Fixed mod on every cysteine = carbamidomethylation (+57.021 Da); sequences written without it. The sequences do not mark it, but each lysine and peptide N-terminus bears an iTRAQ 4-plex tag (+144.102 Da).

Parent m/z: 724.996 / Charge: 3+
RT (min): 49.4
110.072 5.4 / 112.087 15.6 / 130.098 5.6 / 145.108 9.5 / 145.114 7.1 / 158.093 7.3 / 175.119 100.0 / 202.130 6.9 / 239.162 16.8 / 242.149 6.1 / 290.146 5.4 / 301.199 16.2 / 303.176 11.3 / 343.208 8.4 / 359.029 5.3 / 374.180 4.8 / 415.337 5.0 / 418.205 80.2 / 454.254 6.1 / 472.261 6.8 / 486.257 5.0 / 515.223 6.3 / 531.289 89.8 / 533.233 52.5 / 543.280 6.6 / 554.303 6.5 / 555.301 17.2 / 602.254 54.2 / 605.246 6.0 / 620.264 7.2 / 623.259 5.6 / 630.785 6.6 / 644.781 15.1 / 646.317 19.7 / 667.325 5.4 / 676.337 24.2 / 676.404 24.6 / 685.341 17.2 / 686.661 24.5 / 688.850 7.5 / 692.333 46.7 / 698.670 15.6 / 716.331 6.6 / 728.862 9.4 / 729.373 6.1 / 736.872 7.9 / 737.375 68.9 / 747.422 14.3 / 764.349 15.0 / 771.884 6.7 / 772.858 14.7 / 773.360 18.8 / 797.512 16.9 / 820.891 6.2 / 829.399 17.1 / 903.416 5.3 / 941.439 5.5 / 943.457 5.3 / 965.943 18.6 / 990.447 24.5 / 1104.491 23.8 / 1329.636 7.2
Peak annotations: 112.087 [imm R-NH3] | 145.108 [whole tag] | 158.093 [y1-NH3] | 175.119 [y1] | 202.130 [b1] | 242.149 [int(LQ)] | 290.146 [y2] | 303.176 [b2] | 418.205 [b3] | 486.257 [b7-H3PO4++] | 515.223 [b4-H2O] | 531.289 [y4] | 533.233 [b4] | 543.280 [b8-H3PO4++] | 602.254 [b5-H3PO4] | 646.317 [y5] | 688.850 [y10++] | 692.333 [precursor-H3PO4+++] | 728.862 [y11-NH3++] | 737.375 [y11++] | 771.884 [y12-H3PO4++] | 772.858 [b12-H3PO4++] | 773.360 [b12-H3PO4++ iso1] | 829.399 [b13-H3PO4++] | 903.416 [y7] | 990.447 [y8] | 1104.491 [y9]
Peptide candidates:
1. GTDDS[Phospho]PKNSQEDLQDR (prob. 0.99)
Mods: phosphorylation on S5
Calculated monoisotopic mass: 2171.9576 Da
Share of listed intensity explained: 66%
Backbone bonds with an ion: 13 of 15
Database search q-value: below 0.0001
Observed mass: 2171.966 Da

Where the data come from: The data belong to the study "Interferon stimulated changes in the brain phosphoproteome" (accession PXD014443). Sample origin: Mus musculus. The sample: material: primary astrocytes; extract: singly phosphorylated peptides; fraction: 2. Digestion of the proteins employed trypsin. The peptides were measured on Q Exactive.